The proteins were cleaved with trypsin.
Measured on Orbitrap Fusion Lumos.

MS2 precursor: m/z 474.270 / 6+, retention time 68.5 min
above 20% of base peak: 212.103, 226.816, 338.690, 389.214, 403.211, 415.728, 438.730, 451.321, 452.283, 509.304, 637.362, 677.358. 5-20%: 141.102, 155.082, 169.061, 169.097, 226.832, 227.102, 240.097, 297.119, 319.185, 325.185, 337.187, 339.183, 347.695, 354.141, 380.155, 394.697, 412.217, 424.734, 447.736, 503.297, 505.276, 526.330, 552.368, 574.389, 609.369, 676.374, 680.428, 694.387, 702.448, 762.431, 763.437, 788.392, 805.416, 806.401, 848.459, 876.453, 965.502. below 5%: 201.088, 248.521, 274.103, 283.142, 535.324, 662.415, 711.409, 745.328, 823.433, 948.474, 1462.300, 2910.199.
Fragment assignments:
- int APAP, 337.19
- y1, 451.32
- b1, 452.28
- y6²⁺, 503.30
- int PAPAPA, 505.28
- b2, 509.30
- int PVVAPA, 535.32
- y2, 552.37
- a3, 609.37
- b3, 637.36
- y3-H2O, 662.42
- b4-H2O, 676.37
- b4-NH3, 677.36
- y3, 680.43
- b4, 694.39
- b5-H2O, 805.42
- b5-NH3, 806.40
- b5, 823.43
- b6-H2O, 876.45
- b7-NH3, 948.47
- b7, 965.50
ID: [+304.2071]-FGQGEAAPVVAPAPAPAPEVQTK[+304.2071]
ID confidence: very likely
Monoisotopic mass: 2839.5729 Da | Matched intensity: 41% | Bonds covered: 10 of 22 | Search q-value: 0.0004 | Order taken from the database: P8-A17, P18-V20